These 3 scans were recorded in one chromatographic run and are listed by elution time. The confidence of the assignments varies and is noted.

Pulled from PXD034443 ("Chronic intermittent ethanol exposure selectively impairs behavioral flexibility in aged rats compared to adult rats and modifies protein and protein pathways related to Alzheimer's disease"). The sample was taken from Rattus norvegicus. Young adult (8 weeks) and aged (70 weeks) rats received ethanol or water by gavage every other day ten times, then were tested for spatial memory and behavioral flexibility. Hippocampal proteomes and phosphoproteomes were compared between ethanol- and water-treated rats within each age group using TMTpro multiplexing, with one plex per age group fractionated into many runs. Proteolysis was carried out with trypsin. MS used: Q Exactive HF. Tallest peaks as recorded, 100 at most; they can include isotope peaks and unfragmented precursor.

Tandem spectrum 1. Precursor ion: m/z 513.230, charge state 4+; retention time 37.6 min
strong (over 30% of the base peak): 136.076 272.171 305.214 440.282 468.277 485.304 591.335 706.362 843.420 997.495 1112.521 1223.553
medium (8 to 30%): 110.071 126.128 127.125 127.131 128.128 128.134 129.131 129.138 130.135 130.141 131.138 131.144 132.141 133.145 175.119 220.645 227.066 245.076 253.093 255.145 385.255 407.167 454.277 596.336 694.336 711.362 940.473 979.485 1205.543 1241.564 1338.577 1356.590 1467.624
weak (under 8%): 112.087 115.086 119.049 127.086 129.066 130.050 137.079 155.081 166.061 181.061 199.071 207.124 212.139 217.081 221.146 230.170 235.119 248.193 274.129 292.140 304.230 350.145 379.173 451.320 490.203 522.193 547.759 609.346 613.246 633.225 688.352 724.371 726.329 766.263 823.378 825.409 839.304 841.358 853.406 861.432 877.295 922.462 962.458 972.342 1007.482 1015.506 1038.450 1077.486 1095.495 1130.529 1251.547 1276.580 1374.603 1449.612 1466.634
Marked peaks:
mz,ion
175.119,y1
272.171,y2
385.255,y3
1038.450,y8
468.277,b1
596.336,b2
711.362,b3
255.145,y2-17
454.277,y4-98
591.335,y5-98
706.362,y6-98
843.420,y7-98
940.473,y8-98
997.495,y9-98
1112.521,y10-98
1241.564,y11-98
1356.590,y12-98
694.336,b3-17
823.378,b4-17
440.282,a1
127.086,GP-28 internal
155.081,GP internal
207.124,PH-28 internal
217.081,DE-28 internal
227.066,DE-18 internal
235.119,PH internal
245.076,DE internal
253.093,HD internal
292.140,GPH internal
350.145,PHD internal
407.167,DGPH internal
110.071,imm. H
112.087,imm. R-17
136.076,imm. Y
305.214,whole tag
126.128,tag reporter
127.125,tag reporter
127.131,tag reporter
128.128,tag reporter
128.134,tag reporter
129.131,tag reporter
129.138,tag reporter
130.135,tag reporter
130.141,tag reporter
131.138,tag reporter
131.144,tag reporter
132.141,tag reporter
133.145,tag reporter
137.079,imm. Y 13C
Likeliest peptide: (+304.21)-YQDEDGPHDHS(+79.97)LPR (99%)

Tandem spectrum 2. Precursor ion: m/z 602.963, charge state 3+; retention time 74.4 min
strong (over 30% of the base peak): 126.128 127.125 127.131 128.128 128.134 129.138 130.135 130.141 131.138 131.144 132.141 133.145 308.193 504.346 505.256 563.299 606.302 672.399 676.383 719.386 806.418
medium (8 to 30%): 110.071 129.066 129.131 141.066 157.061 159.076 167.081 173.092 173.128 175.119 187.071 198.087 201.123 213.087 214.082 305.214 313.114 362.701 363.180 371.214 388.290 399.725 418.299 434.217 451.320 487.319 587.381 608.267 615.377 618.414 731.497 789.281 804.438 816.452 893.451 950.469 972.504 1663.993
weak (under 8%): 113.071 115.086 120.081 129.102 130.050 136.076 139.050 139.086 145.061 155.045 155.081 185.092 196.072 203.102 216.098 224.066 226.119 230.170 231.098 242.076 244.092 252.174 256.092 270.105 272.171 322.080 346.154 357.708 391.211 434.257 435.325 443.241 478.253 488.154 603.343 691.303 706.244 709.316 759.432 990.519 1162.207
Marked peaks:
mz,ion
175.119,y1
363.180,y3
434.217,y4
505.256,y5
606.302,y6
719.386,y7
806.418,y8
893.451,y9
950.469,y10
418.299,b1
346.154,y3-17
487.319,b2-98
615.377,b3-98
672.399,b4-98
759.432,b5-98
816.452,b6-98
990.519,b8-98
305.214,whole tag
126.128,tag reporter
127.125,tag reporter
127.131,tag reporter
128.128,tag reporter
128.134,tag reporter
129.131,tag reporter
129.138,tag reporter
130.135,tag reporter
130.141,tag reporter
131.138,tag reporter
131.144,tag reporter
132.141,tag reporter
133.145,tag reporter
Likeliest peptide: (+304.21)-LS(+79.97)QGSGSSITAAGMR (99%)

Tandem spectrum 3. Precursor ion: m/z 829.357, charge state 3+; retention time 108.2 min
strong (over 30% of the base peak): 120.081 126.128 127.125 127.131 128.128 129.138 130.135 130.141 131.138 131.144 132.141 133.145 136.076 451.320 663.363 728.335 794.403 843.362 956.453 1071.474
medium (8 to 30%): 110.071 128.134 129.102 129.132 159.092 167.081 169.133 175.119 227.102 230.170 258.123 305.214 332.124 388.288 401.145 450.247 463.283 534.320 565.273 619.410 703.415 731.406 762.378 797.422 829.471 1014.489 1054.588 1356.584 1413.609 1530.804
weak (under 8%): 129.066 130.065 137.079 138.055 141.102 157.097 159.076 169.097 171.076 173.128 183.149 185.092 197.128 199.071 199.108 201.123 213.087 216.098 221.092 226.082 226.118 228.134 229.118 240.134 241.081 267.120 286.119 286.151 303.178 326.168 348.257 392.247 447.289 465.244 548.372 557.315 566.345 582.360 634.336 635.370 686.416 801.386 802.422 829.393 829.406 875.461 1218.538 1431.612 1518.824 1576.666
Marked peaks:
mz,ion
175.119,y1
303.178,y2
450.247,y3
565.273,y4
728.335,y5
843.362,y6
956.453,y7
1071.474,y8
1218.538,y9
392.247,b1
463.283,b2
534.320,b3
663.363,b4
794.403,b5
1014.489,b7
286.151,y2-17
1431.612,y12-98
635.370,a4
201.123,DL-28 internal
221.092,YG internal
229.118,DL internal
120.081,imm. F
136.076,imm. Y
305.214,whole tag
126.128,tag reporter
127.125,tag reporter
127.131,tag reporter
128.128,tag reporter
128.134,tag reporter
129.132,tag reporter
129.138,tag reporter
130.135,tag reporter
130.141,tag reporter
131.138,tag reporter
131.144,tag reporter
132.141,tag reporter
133.145,tag reporter
137.079,imm. Y 13C
Likeliest peptide: (+304.21)-SAAEMYGSS(+79.97)FDLDYDFQR (60%) / (+304.21)-SAAEMYGS(+79.97)SFDLDYDFQR (40%)